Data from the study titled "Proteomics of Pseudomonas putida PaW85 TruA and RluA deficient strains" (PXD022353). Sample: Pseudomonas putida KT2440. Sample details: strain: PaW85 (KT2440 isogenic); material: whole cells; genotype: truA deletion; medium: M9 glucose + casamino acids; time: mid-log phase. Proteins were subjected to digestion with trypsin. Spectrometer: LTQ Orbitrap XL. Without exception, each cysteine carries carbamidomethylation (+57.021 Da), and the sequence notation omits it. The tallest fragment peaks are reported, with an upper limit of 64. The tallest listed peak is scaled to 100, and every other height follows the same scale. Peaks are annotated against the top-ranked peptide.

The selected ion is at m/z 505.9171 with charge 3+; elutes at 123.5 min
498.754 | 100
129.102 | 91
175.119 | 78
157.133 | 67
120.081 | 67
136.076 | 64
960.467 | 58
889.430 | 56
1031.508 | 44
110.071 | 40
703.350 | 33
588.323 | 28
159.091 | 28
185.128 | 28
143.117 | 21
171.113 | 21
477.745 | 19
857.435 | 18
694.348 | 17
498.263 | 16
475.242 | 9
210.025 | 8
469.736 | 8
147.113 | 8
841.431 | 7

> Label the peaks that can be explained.
175.119 [y(1)]; 475.242 [y(3)]; 588.323 [y(4)]; 703.350 [y(5)]; 889.430 [y(6)]; 960.467 [y(7)]; 1031.508 [y(8)]; 185.128 [b(2)]; 157.133 [a(2)]; 110.071 [Imm-H]; 136.076 [Imm-Y]; 159.091 [Imm-W]

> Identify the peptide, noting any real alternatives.
IAGDGAAAWDIHYR [firm, 99%]

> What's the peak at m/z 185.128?
Ion b(2) is the peak at m/z 185.128: the first 2 residues (IA), charge 1+.

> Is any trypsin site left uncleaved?
None were missed.

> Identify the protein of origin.
Aminotransferase (aruH, Q88GK0), residues 10 to 23.